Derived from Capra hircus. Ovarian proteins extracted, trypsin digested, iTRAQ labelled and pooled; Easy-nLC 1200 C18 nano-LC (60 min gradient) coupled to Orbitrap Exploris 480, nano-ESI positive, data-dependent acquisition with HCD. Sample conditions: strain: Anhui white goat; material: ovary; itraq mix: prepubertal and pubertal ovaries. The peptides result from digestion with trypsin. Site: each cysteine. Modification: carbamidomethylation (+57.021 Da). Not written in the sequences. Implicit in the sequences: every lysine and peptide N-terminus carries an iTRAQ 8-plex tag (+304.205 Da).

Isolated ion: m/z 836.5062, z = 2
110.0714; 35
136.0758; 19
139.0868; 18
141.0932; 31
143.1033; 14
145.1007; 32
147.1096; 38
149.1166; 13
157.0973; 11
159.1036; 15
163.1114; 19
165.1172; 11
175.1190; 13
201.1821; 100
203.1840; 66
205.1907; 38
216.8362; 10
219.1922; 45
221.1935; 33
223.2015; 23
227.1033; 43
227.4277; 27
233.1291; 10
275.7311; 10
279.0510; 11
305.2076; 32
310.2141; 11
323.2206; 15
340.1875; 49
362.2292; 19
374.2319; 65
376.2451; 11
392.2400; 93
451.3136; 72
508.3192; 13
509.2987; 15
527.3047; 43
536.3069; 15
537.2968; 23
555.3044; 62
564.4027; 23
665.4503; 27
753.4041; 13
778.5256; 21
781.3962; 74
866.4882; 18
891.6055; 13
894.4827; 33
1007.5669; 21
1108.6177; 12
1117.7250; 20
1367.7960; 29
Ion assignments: 451.3136 y1; 564.4027 y2; 665.4503 y3; 778.5256 y4; 891.6055 y5; 1117.7250 y7; 392.2400 b1; 555.3044 b2; 781.3962 b4; 894.4827 b5; 1007.5669 b6; 1108.6177 b7; 537.2968 b2-H2O; 527.3047 a2; 753.4041 a4; 866.4882 a5; 340.1875 internal PEI; 136.0758 immonium Y
Ranked matches:
1. SYPEILTLK: 99%
Mods: only the fixed ones; Molecular formula: C64[13C]14H130N16[15N]2O21; Monoisotopic mass: 1671.0068 Da; Matched intensity: 42%; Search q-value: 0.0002; Source protein: Autotaxin (ENPP2, A0A452F4A1); Position in protein: 866-874; Taxon: Capra hircus